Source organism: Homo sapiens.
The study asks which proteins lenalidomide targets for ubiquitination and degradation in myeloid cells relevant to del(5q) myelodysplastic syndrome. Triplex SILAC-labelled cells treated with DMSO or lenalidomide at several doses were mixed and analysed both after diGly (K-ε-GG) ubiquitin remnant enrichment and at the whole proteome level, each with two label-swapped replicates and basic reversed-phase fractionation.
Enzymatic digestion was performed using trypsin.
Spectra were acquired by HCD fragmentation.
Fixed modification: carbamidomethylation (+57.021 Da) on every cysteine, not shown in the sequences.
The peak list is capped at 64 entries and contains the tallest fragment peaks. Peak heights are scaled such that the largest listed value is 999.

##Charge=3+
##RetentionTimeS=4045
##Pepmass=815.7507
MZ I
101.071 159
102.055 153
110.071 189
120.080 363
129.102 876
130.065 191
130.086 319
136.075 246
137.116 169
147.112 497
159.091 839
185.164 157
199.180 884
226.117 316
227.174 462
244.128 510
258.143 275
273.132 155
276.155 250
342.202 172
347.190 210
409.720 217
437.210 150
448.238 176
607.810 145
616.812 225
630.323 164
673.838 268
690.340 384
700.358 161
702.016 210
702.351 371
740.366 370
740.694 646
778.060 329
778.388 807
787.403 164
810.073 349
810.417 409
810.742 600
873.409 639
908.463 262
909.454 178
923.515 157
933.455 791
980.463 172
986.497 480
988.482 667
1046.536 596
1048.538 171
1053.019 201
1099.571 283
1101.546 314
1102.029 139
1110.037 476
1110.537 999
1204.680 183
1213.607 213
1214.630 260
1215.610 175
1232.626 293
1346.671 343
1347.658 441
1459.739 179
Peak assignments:
147.112 y(1) +K
276.155 y(2) +E
347.190 y(3) +A
448.238 y(4) +T
690.340 y(6) +NQ
409.720 y(7)++ +K
933.455 y(8) +D
1046.536 y(9) +L
1232.626 y(10) +W
616.812 y(10)++
1346.671 y(11) +N
673.838 y(11)++
1459.739 y(12) +I
908.463 y(15)++ +NEI
988.482 y(16)++ +C
702.016 y(17)+++ +K
1110.037 y(18)++ +D
778.060 y(19)+++ +L
227.174 b(2) +IL
342.202 b(3) +D
630.323 b(5) +KC
873.409 b(7) +NE
437.210 b(7)++
986.497 b(8) +I
1099.571 b(9) +I
1213.607 b(10) +N
700.358 b(11)++ +W
129.102 y(1)-H2O
130.086 y(1)-NH3
258.143 y(2)-H2O
1214.630 y(10)-H2O
1215.610 y(10)-NH3
607.810 y(10)-H2O++
1101.546 y(18)-NH3++
199.180 a(2)
810.073 parent-NH3+++
244.128 internal DK
101.071 Imm-Q
102.055 Imm-E
159.091 Imm-W
702.351 y(17)+++ isotope
778.388 y(19)+++ isotope
1110.537 y(18)++ isotope
Best candidate: ILDKCNEIINWLDKNQTAEK (confident)
Modifications: only the fixed ones; Mass error: -2.7 ppm; Source protein: Heat shock cognate 71 kDa protein (HSPA8, P11142); Taxon: Homo sapiens; Measured neutral mass: 2444.230 Da